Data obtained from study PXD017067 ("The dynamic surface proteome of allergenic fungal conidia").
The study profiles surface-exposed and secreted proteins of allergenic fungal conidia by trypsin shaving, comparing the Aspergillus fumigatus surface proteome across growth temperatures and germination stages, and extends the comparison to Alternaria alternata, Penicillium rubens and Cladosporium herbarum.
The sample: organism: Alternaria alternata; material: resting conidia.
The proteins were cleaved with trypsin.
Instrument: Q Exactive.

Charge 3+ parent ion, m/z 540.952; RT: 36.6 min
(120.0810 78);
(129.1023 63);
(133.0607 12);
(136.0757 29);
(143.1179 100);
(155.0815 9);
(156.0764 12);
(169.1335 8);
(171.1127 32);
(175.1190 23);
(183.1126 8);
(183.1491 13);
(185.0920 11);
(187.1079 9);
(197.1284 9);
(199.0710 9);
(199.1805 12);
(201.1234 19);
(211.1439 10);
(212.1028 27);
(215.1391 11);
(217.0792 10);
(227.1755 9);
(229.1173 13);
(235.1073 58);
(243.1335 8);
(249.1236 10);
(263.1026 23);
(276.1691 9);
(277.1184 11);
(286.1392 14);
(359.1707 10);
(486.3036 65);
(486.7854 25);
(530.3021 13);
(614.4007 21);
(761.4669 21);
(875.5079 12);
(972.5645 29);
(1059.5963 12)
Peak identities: y1 175.12 | y2 276.17 | y4 486.30 | y5 614.40 | y6 761.47 | y7 875.51 | y8 972.56 | y8++ 486.79 | y9 1059.60 | y9++ 530.30 | b2 171.11 | b3 286.14 | a2 143.12 | internal-PL-CO 183.15 | internal-SP 185.09 | internal-LT-H2O 197.13 | internal-LD-CO 201.12 | internal-PL 211.14 | internal-PN 212.10 | internal-LT 215.14 | internal-LD 229.12 | internal-DF-CO 235.11 | internal-FE-CO 249.12 | internal-DF 263.10 | internal-FE 277.12 | internal-PNF 359.17 | imm F 120.08
Rank 1: GLDFESPNFKPLTR [high]
Matched intensity: 77%; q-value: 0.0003